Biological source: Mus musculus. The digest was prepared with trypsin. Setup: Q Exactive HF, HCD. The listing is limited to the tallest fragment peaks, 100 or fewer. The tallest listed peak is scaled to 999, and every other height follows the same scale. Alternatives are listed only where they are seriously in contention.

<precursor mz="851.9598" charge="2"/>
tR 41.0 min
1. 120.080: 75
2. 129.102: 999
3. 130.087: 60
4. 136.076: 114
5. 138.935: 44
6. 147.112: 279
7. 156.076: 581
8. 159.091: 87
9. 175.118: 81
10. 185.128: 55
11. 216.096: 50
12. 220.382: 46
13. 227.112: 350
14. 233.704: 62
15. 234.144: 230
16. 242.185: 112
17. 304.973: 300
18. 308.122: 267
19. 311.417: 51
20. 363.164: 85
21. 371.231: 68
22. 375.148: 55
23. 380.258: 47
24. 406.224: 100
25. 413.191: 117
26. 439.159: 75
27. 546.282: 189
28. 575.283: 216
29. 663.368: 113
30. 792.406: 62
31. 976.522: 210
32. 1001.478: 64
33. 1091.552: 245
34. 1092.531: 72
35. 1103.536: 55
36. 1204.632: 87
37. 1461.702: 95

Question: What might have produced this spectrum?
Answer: LKEQLDALEKETASK
Reliability: 0.99
Close rivals: none close

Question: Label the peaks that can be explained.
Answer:
* 129.102 = y1-18
* 130.087 = y1-17
* 147.112 = y1
* 234.144 = y2
* 242.185 = b2
* 371.231 = b3
* 406.224 = y4
* 546.282 = y10(2+)
* 663.368 = y6
* 792.406 = y7
* 976.522 = y9
* 1091.552 = y10
* 1204.632 = y11